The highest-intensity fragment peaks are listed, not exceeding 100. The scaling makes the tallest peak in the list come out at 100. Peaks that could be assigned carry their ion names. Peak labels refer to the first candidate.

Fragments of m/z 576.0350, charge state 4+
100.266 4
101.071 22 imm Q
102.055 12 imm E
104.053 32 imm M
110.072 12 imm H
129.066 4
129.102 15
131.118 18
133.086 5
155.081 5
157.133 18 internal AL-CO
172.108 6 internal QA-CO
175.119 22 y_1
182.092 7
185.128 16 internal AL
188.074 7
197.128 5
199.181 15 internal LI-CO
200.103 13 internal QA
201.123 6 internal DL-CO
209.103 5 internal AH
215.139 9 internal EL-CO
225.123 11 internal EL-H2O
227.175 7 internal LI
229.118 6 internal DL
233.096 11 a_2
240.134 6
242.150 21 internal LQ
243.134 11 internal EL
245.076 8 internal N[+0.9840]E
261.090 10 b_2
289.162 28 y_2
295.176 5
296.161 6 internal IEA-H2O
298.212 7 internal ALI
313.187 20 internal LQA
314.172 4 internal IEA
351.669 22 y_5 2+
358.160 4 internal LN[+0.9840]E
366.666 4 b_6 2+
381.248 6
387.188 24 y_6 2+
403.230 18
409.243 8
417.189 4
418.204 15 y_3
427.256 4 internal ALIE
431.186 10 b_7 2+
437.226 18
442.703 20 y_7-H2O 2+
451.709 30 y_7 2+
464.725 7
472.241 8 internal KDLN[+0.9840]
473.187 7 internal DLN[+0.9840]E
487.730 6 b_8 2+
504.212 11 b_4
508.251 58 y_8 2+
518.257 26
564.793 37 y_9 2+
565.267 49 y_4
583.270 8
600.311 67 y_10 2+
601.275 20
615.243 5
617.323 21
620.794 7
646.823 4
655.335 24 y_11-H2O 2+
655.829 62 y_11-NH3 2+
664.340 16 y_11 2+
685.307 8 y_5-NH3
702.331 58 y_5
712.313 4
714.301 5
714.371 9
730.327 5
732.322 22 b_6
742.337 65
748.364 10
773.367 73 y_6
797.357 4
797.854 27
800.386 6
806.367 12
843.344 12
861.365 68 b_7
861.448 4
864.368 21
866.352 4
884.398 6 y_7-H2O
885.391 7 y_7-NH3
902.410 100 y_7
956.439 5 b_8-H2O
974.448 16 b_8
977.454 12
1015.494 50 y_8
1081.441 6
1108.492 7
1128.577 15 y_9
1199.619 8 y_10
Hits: {"MEKDLN[+0.9840]ELQALIEAHFENR": "firm"}
PTMs: deamidation on N6
Elemental formula: C99H157N27O34S
Intensity explained: 74%
Cleavages seen: 15 of 18
Source protein: Troponin T, cardiac muscle (TNNT2, P45379)
Protein positions: 105-123
Species: Homo sapiens
Neutral mass: 2300.111 Da

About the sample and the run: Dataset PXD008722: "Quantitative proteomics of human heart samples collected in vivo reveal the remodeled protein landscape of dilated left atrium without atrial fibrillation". The analysed material came from Homo sapiens. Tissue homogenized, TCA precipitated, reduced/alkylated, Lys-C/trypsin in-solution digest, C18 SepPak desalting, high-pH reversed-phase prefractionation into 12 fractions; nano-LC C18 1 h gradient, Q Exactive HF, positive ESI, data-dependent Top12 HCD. Sample details: material: right atrium biopsy; clinical group: mitral valve regurgitation; fraction: 10. Proteins were proteolysed with trypsin. Fragmented using HCD.